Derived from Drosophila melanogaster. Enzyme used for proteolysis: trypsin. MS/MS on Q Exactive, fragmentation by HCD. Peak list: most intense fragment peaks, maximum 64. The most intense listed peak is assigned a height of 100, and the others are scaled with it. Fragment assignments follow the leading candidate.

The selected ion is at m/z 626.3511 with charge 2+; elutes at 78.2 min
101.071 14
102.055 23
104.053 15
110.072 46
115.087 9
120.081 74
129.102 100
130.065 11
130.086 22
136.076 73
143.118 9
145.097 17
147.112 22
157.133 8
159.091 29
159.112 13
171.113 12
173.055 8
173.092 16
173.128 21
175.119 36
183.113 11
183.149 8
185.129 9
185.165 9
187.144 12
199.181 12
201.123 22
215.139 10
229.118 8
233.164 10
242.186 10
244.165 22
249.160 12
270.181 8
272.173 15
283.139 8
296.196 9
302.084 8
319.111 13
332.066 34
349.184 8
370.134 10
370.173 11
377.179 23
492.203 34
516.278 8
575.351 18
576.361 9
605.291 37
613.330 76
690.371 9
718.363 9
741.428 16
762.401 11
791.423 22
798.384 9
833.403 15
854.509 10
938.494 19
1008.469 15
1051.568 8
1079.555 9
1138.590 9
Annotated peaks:
  175.119 y1+
  349.184 y3+
  575.351 y5+
  690.371 y6+
  791.423 y7+
  938.494 y8+
  1051.568 y9+
  1138.590 y10+
  201.123 b2+
  183.113 b2-H2O+
  296.196 b3-H2O+
  173.128 a2+
  120.081 imm F
Sequence: ISLFTDLLSSR (prob. 99%)
PTMs: none | Chemical formula: C56H94N14O18 | Theoretical neutral mass: 1250.6871 Da | Explained intensity: 22% | Bond coverage: 8 of 10 | Observed mass: 1250.688 Da